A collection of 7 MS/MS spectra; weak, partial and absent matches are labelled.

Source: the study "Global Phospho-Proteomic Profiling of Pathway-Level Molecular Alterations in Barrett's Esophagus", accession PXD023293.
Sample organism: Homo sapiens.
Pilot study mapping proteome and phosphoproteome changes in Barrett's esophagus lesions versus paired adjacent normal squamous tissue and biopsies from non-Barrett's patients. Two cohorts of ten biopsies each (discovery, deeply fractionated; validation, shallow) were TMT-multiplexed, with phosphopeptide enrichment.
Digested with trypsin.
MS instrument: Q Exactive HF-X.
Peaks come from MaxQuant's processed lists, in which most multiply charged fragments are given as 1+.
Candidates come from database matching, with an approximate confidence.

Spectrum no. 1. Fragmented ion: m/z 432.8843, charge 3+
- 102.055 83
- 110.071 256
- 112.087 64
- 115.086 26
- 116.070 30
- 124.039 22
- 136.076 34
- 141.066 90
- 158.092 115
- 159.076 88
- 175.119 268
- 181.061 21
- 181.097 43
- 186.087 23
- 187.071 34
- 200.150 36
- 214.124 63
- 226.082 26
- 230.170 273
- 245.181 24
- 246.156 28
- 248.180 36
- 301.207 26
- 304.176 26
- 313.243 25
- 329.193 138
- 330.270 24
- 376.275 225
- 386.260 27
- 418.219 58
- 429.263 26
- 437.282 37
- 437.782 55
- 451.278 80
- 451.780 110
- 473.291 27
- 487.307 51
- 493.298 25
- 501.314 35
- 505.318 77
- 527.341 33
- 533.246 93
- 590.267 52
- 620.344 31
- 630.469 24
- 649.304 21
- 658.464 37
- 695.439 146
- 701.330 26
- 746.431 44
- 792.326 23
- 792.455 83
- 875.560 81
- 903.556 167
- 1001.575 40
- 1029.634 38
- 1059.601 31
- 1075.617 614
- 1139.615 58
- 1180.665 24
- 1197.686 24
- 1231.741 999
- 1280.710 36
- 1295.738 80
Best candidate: RFNDGSDEK(tmt) 0.90
Interpreted peaks:
- 102.055 83 imm(E)
- 110.071 256 n/a
- 112.087 64 imm(R-NH3)
- 115.086 26 n/a
- 116.070 30 n/a
- 124.039 22 n/a
- 136.076 34 n/a
- 141.066 90 n/a
- 158.092 115 n/a
- 159.076 88 n/a
- 175.119 268 n/a
- 181.061 21 n/a
- 181.097 43 n/a
- 186.087 23 n/a
- 187.071 34 n/a
- 200.150 36 n/a
- 214.124 63 n/a
- 226.082 26 n/a
- 230.170 273 intact tag
- 245.181 24 n/a
- 246.156 28 n/a
- 248.180 36 n/a
- 301.207 26 n/a
- 304.176 26 b2
- 313.243 25 n/a
- 329.193 138 n/a
- 330.270 24 n/a
- 376.275 225 y1
- 386.260 27 n/a
- 418.219 58 b3
- 429.263 26 n/a
- 437.282 37 n/a
- 437.782 55 n/a
- 451.278 80 n/a
- 451.780 110 n/a
- 473.291 27 n/a
- 487.307 51 y2-H2O
- 493.298 25 n/a
- 501.314 35 n/a
- 505.318 77 y2
- 527.341 33 n/a
- 533.246 93 b4
- 590.267 52 b5
- 620.344 31 y3
- 630.469 24 n/a
- 649.304 21 n/a
- 658.464 37 n/a
- 695.439 146 n/a
- 701.330 26 n/a
- 746.431 44 n/a
- 792.326 23 b7
- 792.455 83 n/a
- 875.560 81 n/a
- 903.556 167 n/a
- 1001.575 40 n/a
- 1029.634 38 n/a
- 1059.601 31 n/a
- 1075.617 614 n/a
- 1139.615 58 n/a
- 1180.665 24 n/a
- 1197.686 24 n/a
- 1231.741 999 n/a
- 1280.710 36 n/a
- 1295.738 80 n/a

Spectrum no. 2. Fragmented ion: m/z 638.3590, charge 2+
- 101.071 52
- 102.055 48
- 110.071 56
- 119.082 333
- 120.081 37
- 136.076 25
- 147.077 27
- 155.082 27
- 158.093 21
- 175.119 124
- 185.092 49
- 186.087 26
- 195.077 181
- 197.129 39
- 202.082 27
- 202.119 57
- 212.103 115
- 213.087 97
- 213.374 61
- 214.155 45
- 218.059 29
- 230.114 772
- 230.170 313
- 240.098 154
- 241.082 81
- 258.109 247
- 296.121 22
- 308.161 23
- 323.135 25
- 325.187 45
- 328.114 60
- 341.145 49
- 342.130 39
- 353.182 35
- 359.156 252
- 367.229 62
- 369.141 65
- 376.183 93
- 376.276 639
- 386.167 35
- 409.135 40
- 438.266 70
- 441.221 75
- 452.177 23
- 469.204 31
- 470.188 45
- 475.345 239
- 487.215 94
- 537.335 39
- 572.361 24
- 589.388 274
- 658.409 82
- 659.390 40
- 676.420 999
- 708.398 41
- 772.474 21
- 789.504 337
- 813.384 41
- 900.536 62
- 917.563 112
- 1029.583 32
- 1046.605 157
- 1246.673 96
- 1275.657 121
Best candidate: TQEQISNVK(tmt) 0.99
Interpreted peaks:
- 101.071 52 imm(Q)
- 102.055 48 imm(E)
- 110.071 56 n/a
- 119.082 333 n/a
- 120.081 37 n/a
- 136.076 25 n/a
- 147.077 27 n/a
- 155.082 27 n/a
- 158.093 21 n/a
- 175.119 124 n/a
- 185.092 49 n/a
- 186.087 26 n/a
- 195.077 181 n/a
- 197.129 39 n/a
- 202.082 27 SN internal
- 202.119 57 a2
- 212.103 115 b2-H2O
- 213.087 97 b2-NH3
- 213.374 61 n/a
- 214.155 45 n/a
- 218.059 29 n/a
- 230.114 772 b2
- 230.170 313 intact tag
- 240.098 154 QE-H2O internal
- 241.082 81 n/a
- 258.109 247 QE internal
- 296.121 22 n/a
- 308.161 23 n/a
- 323.135 25 n/a
- 325.187 45 n/a
- 328.114 60 n/a
- 341.145 49 b3-H2O
- 342.130 39 b3-NH3
- 353.182 35 n/a
- 359.156 252 b3
- 367.229 62 n/a
- 369.141 65 n/a
- 376.183 93 n/a
- 376.276 639 y1
- 386.167 35 QEQ internal
- 409.135 40 n/a
- 438.266 70 n/a
- 441.221 75 n/a
- 452.177 23 n/a
- 469.204 31 b4-H2O
- 470.188 45 b4-NH3
- 475.345 239 y2
- 487.215 94 b4
- 537.335 39 n/a
- 572.361 24 y3-NH3
- 589.388 274 y3
- 658.409 82 y4-H2O
- 659.390 40 y4-NH3
- 676.420 999 y4
- 708.398 41 n/a
- 772.474 21 y5-NH3
- 789.504 337 y5
- 813.384 41 n/a
- 900.536 62 y6-NH3
- 917.563 112 y6
- 1029.583 32 y7-NH3
- 1046.605 157 y7
- 1246.673 96 n/a
- 1275.657 121 n/a

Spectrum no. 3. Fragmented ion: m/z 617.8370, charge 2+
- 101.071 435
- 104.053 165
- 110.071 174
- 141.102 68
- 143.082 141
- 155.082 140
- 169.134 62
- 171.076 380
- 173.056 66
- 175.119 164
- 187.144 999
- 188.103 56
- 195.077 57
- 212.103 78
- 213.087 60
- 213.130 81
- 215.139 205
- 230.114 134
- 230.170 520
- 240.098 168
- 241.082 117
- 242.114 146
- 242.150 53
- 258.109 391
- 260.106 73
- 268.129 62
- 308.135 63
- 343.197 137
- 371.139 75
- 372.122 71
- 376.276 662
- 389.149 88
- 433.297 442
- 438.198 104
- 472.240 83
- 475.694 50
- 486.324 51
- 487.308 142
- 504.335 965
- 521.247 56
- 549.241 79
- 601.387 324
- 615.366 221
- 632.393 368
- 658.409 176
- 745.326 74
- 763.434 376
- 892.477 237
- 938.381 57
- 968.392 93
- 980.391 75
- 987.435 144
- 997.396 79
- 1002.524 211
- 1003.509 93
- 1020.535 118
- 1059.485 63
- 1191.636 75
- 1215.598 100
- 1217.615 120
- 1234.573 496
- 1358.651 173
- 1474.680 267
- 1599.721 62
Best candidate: TIQEMQQK(tmt) 0.99
Interpreted peaks:
- 101.071 435 imm(Q)
- 104.053 165 imm(M)
- 110.071 174 n/a
- 141.102 68 n/a
- 143.082 141 n/a
- 155.082 140 n/a
- 169.134 62 n/a
- 171.076 380 n/a
- 173.056 66 n/a
- 175.119 164 n/a
- 187.144 999 a2
- 188.103 56 n/a
- 195.077 57 n/a
- 212.103 78 n/a
- 213.087 60 n/a
- 213.130 81 n/a
- 215.139 205 b2
- 230.114 134 QE-CO internal
- 230.170 520 intact tag
- 240.098 168 QE-H2O internal
- 241.082 117 n/a
- 242.114 146 n/a
- 242.150 53 IQ internal
- 258.109 391 QE internal
- 260.106 73 MQ internal
- 268.129 62 n/a
- 308.135 63 n/a
- 343.197 137 b3
- 371.139 75 QEM-H2O internal
- 372.122 71 n/a
- 376.276 662 y1
- 389.149 88 QEM internal
- 433.297 442 n/a
- 438.198 104 n/a
- 472.240 83 b4
- 475.694 50 n/a
- 486.324 51 y2-H2O
- 487.308 142 y2-NH3
- 504.335 965 y2
- 521.247 56 n/a
- 549.241 79 n/a
- 601.387 324 n/a
- 615.366 221 y3-NH3
- 632.393 368 y3
- 658.409 176 n/a
- 745.326 74 n/a
- 763.434 376 y4
- 892.477 237 y5
- 938.381 57 n/a
- 968.392 93 n/a
- 980.391 75 n/a
- 987.435 144 n/a
- 997.396 79 n/a
- 1002.524 211 y6-H2O
- 1003.509 93 y6-NH3
- 1020.535 118 y6
- 1059.485 63 n/a
- 1191.636 75 n/a
- 1215.598 100 n/a
- 1217.615 120 n/a
- 1234.573 496 n/a
- 1358.651 173 n/a
- 1474.680 267 n/a
- 1599.721 62 n/a

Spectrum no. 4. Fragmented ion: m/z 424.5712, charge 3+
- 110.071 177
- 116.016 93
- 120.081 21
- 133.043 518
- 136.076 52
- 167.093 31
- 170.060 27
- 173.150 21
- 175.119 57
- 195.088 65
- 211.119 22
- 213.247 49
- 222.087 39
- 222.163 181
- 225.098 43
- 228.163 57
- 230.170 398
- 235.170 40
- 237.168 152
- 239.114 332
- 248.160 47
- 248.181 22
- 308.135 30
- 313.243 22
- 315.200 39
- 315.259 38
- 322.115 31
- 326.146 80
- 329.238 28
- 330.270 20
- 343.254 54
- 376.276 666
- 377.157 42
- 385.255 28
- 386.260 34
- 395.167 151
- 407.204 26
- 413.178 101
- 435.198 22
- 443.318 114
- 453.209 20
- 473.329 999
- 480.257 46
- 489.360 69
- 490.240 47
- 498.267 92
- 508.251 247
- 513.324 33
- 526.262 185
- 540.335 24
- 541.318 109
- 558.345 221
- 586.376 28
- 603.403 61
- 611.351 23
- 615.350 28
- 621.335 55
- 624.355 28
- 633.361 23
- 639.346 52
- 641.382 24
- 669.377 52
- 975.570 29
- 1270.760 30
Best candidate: THSSLLC(cam)PK(tmt) 0.99
Interpreted peaks:
- 110.071 177 imm(H)
- 116.016 93 n/a
- 120.081 21 n/a
- 133.043 518 imm(C(cam))
- 136.076 52 n/a
- 167.093 31 n/a
- 170.060 27 n/a
- 173.150 21 n/a
- 175.119 57 n/a
- 195.088 65 n/a
- 211.119 22 a2
- 213.247 49 n/a
- 222.087 39 n/a
- 222.163 181 n/a
- 225.098 43 HS internal
- 228.163 57 n/a
- 230.170 398 intact tag
- 235.170 40 n/a
- 237.168 152 y2++
- 239.114 332 b2
- 248.160 47 n/a
- 248.181 22 n/a
- 308.135 30 b3-H2O
- 313.243 22 n/a
- 315.200 39 n/a
- 315.259 38 n/a
- 322.115 31 n/a
- 326.146 80 b3
- 329.238 28 n/a
- 330.270 20 n/a
- 343.254 54 n/a
- 376.276 666 y1
- 377.157 42 n/a
- 385.255 28 n/a
- 386.260 34 n/a
- 395.167 151 b4-H2O
- 407.204 26 n/a
- 413.178 101 b4
- 435.198 22 n/a
- 443.318 114 n/a
- 453.209 20 n/a
- 473.329 999 y2
- 480.257 46 n/a
- 489.360 69 n/a
- 490.240 47 n/a
- 498.267 92 a5
- 508.251 247 b5-H2O
- 513.324 33 n/a
- 526.262 185 b5
- 540.335 24 n/a
- 541.318 109 n/a
- 558.345 221 n/a
- 586.376 28 n/a
- 603.403 61 n/a
- 611.351 23 a6
- 615.350 28 y3-H2O
- 621.335 55 b6-H2O
- 624.355 28 n/a
- 633.361 23 y3
- 639.346 52 b6
- 641.382 24 n/a
- 669.377 52 n/a
- 975.570 29 n/a
- 1270.760 30 n/a

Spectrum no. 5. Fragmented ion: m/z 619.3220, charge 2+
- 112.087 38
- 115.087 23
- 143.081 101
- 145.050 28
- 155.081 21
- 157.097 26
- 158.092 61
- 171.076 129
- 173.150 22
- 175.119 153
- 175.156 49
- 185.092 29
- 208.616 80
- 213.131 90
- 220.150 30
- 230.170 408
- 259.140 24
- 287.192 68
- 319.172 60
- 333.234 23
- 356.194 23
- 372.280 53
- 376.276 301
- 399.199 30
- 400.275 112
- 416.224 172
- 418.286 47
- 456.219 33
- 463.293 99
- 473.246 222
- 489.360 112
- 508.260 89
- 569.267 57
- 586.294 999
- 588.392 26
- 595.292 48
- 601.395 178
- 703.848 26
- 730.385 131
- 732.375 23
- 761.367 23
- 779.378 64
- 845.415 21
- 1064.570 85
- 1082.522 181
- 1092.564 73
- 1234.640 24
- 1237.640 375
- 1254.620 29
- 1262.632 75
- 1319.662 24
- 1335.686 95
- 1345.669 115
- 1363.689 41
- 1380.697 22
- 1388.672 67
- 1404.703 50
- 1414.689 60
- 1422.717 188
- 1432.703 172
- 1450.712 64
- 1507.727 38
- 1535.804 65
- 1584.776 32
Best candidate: (tmt)-YDSPSVNAR 0.80
Interpreted peaks:
- 112.087 38 imm(R-NH3)
- 115.087 23 n/a
- 143.081 101 n/a
- 145.050 28 n/a
- 155.081 21 n/a
- 157.097 26 n/a
- 158.092 61 y1-NH3
- 171.076 129 n/a
- 173.150 22 n/a
- 175.119 153 y1
- 175.156 49 n/a
- 185.092 29 n/a
- 208.616 80 n/a
- 213.131 90 n/a
- 220.150 30 n/a
- 230.170 408 intact tag
- 259.140 24 n/a
- 287.192 68 n/a
- 319.172 60 n/a
- 333.234 23 n/a
- 356.194 23 n/a
- 372.280 53 n/a
- 376.276 301 n/a
- 399.199 30 n/a
- 400.275 112 n/a
- 416.224 172 n/a
- 418.286 47 n/a
- 456.219 33 n/a
- 463.293 99 n/a
- 473.246 222 n/a
- 489.360 112 n/a
- 508.260 89 b2
- 569.267 57 n/a
- 586.294 999 n/a
- 588.392 26 n/a
- 595.292 48 b3
- 601.395 178 n/a
- 703.848 26 n/a
- 730.385 131 y7
- 732.375 23 n/a
- 761.367 23 b5-H2O
- 779.378 64 b5
- 845.415 21 y8
- 1064.570 85 n/a
- 1082.522 181 n/a
- 1092.564 73 n/a
- 1234.640 24 n/a
- 1237.640 375 parent
- 1254.620 29 n/a
- 1262.632 75 n/a
- 1319.662 24 n/a
- 1335.686 95 n/a
- 1345.669 115 n/a
- 1363.689 41 n/a
- 1380.697 22 n/a
- 1388.672 67 n/a
- 1404.703 50 n/a
- 1414.689 60 n/a
- 1422.717 188 n/a
- 1432.703 172 n/a
- 1450.712 64 n/a
- 1507.727 38 n/a
- 1535.804 65 n/a
- 1584.776 32 n/a

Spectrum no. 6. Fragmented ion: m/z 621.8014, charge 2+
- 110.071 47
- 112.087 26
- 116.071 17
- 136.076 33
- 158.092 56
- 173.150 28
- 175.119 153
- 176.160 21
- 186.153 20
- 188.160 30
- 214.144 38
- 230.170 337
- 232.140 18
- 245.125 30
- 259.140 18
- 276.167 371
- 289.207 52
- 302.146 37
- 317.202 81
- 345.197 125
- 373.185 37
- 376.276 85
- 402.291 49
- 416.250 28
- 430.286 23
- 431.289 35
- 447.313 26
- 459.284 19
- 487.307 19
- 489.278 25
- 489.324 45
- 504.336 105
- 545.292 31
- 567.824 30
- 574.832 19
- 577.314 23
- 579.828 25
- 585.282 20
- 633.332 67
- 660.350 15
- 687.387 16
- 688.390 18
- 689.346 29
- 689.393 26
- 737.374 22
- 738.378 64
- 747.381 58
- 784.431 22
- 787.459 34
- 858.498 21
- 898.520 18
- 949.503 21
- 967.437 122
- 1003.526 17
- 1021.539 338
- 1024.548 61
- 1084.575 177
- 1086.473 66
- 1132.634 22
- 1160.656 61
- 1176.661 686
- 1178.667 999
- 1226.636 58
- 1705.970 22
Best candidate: (tmt)-WESGYN(deam)TR 0.99
Interpreted peaks:
- 110.071 47 n/a
- 112.087 26 imm(R-NH3)
- 116.071 17 n/a
- 136.076 33 imm(Y)
- 158.092 56 y1-NH3
- 173.150 28 n/a
- 175.119 153 y1
- 176.160 21 n/a
- 186.153 20 n/a
- 188.160 30 n/a
- 214.144 38 n/a
- 230.170 337 intact tag
- 232.140 18 n/a
- 245.125 30 n/a
- 259.140 18 y2-NH3
- 276.167 371 y2
- 289.207 52 n/a
- 302.146 37 n/a
- 317.202 81 n/a
- 345.197 125 n/a
- 373.185 37 y3-H2O
- 376.276 85 n/a
- 402.291 49 n/a
- 416.250 28 b1
- 430.286 23 n/a
- 431.289 35 n/a
- 447.313 26 n/a
- 459.284 19 n/a
- 487.307 19 n/a
- 489.278 25 n/a
- 489.324 45 n/a
- 504.336 105 n/a
- 545.292 31 b2
- 567.824 30 n/a
- 574.832 19 n/a
- 577.314 23 n/a
- 579.828 25 n/a
- 585.282 20 n/a
- 633.332 67 n/a
- 660.350 15 n/a
- 687.387 16 n/a
- 688.390 18 n/a
- 689.346 29 b4
- 689.393 26 n/a
- 737.374 22 n/a
- 738.378 64 n/a
- 747.381 58 n/a
- 784.431 22 n/a
- 787.459 34 n/a
- 858.498 21 n/a
- 898.520 18 n/a
- 949.503 21 n/a
- 967.437 122 b6
- 1003.526 17 n/a
- 1021.539 338 n/a
- 1024.548 61 n/a
- 1084.575 177 n/a
- 1086.473 66 n/a
- 1132.634 22 n/a
- 1160.656 61 n/a
- 1176.661 686 n/a
- 1178.667 999 n/a
- 1226.636 58 n/a
- 1705.970 22 n/a

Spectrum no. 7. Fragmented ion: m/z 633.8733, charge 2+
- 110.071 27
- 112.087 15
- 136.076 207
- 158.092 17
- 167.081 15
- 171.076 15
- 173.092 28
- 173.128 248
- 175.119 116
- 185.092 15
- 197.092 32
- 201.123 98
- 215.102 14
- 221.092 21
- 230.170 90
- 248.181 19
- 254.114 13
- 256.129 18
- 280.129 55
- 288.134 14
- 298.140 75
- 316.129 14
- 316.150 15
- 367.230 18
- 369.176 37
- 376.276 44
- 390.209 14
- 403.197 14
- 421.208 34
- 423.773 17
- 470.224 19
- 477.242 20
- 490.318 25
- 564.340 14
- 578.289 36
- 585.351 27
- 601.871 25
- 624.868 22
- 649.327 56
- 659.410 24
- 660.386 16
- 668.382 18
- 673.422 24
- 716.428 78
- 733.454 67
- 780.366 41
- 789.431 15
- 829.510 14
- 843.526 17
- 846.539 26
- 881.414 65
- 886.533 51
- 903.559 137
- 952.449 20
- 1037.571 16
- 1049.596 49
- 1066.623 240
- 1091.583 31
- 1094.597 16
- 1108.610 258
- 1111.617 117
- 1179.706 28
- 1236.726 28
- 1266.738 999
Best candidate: SLYGLGGSK(tmt)R 0.99
Interpreted peaks:
- 110.071 27 n/a
- 112.087 15 imm(R-NH3)
- 136.076 207 imm(Y)
- 158.092 17 y1-NH3
- 167.081 15 n/a
- 171.076 15 n/a
- 173.092 28 n/a
- 173.128 248 a2
- 175.119 116 y1
- 185.092 15 n/a
- 197.092 32 n/a
- 201.123 98 b2
- 215.102 14 n/a
- 221.092 21 n/a
- 230.170 90 intact tag
- 248.181 19 n/a
- 254.114 13 n/a
- 256.129 18 n/a
- 280.129 55 n/a
- 288.134 14 n/a
- 298.140 75 n/a
- 316.129 14 n/a
- 316.150 15 n/a
- 367.230 18 y5++
- 369.176 37 n/a
- 376.276 44 n/a
- 390.209 14 n/a
- 403.197 14 b4-H2O
- 421.208 34 b4
- 423.773 17 y6++
- 470.224 19 n/a
- 477.242 20 n/a
- 490.318 25 n/a
- 564.340 14 n/a
- 578.289 36 n/a
- 585.351 27 n/a
- 601.871 25 n/a
- 624.868 22 parent-H2O++
- 649.327 56 n/a
- 659.410 24 y4-NH3
- 660.386 16 n/a
- 668.382 18 n/a
- 673.422 24 n/a
- 716.428 78 y5-NH3
- 733.454 67 y5
- 780.366 41 n/a
- 789.431 15 n/a
- 829.510 14 y6-NH3
- 843.526 17 n/a
- 846.539 26 y6
- 881.414 65 n/a
- 886.533 51 y7-NH3
- 903.559 137 y7
- 952.449 20 n/a
- 1037.571 16 n/a
- 1049.596 49 y8-NH3
- 1066.623 240 y8
- 1091.583 31 n/a
- 1094.597 16 n/a
- 1108.610 258 n/a
- 1111.617 117 n/a
- 1179.706 28 y9
- 1236.726 28 n/a
- 1266.738 999 parent